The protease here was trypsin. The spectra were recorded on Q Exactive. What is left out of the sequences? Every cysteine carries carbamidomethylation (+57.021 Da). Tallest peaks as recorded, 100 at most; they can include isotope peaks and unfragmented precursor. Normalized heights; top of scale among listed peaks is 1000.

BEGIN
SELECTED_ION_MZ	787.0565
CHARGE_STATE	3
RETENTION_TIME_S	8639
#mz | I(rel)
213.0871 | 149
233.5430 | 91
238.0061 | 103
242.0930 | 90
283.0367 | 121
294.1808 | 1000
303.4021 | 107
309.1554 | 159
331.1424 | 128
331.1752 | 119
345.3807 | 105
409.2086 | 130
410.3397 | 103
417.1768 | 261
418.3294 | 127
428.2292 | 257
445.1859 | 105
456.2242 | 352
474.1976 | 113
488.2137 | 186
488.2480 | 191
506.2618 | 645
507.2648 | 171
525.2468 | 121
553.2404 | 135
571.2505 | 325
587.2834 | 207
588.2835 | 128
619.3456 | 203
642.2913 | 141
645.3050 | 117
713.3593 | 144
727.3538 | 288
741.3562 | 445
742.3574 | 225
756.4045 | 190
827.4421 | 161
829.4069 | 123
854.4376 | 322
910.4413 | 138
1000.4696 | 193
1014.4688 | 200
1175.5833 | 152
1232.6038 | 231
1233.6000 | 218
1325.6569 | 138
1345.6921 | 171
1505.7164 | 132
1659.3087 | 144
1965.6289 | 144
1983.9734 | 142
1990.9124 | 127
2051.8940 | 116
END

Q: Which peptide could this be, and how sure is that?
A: {"PGPGFDAVICLGNSFAHLPDFK": 0.99}

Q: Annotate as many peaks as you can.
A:
mz,ion
213.0871,internal-PD
294.1808,y2
309.1554,b4
331.1424,internal-CLG
409.2086,y3
417.1768,internal-PGFD
428.2292,a5
445.1859,internal-CLGN
456.2242,b5
488.2137,internal-PGFDA
488.2480,y4-H2O
506.2618,y4
507.2648,y4 iso1
553.2404,b6-H2O
571.2505,b6
587.2834,internal-PGFDAV
588.2835,internal-PGFDAV iso1
619.3456,y5
642.2913,b7
713.3593,a8
741.3562,b8
742.3574,b8 iso1
756.4045,y6
827.4421,y7
854.4376,b9
1014.4688,b10
1175.5833,y10
1232.6038,y11
1233.6000,y11 iso1
1345.6921,y12
1505.7164,y13

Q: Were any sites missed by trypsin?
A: No.

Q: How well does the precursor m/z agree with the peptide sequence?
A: From the calculated m/z, 787.0562, an error of +0.4 ppm follows.

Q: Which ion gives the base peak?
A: m/z 294.1808 corresponds to y2, i.e. the last 2 residues (FK), charge 1+.